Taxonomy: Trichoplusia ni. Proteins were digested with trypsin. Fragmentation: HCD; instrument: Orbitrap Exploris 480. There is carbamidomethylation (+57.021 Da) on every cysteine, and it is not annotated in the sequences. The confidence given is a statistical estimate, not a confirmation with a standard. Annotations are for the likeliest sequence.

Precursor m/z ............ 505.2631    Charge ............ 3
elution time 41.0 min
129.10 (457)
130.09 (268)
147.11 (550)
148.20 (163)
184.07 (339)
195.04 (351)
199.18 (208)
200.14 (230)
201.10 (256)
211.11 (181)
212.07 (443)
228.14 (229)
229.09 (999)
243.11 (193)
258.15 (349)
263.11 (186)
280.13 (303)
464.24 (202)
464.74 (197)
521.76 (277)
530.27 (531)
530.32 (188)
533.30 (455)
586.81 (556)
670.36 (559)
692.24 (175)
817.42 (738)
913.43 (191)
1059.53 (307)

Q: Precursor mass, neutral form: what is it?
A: Applying (m/z − 1.00728) × 3 yields 1512.767 Da.

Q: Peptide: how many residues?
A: Residues: 13.

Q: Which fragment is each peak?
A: 147.11 -> y1 | 533.30 -> y5 | 670.36 -> y6 | 817.42 -> y7 | 1059.53 -> y9 | 530.27 -> y9++ | 586.81 -> y10++ | 229.09 -> b2 | 129.10 -> y1-H2O | 130.09 -> y1-NH3 | 258.15 -> y2-H2O | 464.24 -> y8-H2O++ | 464.74 -> y8-NH3++ | 521.76 -> y9-NH3++ | 212.07 -> b2-NH3 | 201.10 -> a2 | 200.14 -> internal-NI-CO | 228.14 -> internal-NI | 243.11 -> internal-NQ

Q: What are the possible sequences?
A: NNILNQFHSGLEK (confidence 99%)

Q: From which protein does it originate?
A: Conserved oligomeric Golgi complex subunit 8 (LOC113498439, A0A7E5W0T4), residues 376 to 388.

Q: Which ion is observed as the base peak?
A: The signal at m/z 229.09 corresponds to b2, namely the first 2 residues (NN), charge 1+.

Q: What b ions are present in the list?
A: b2.

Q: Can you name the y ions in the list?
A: y1, y5, y6, y7, y9 and y10.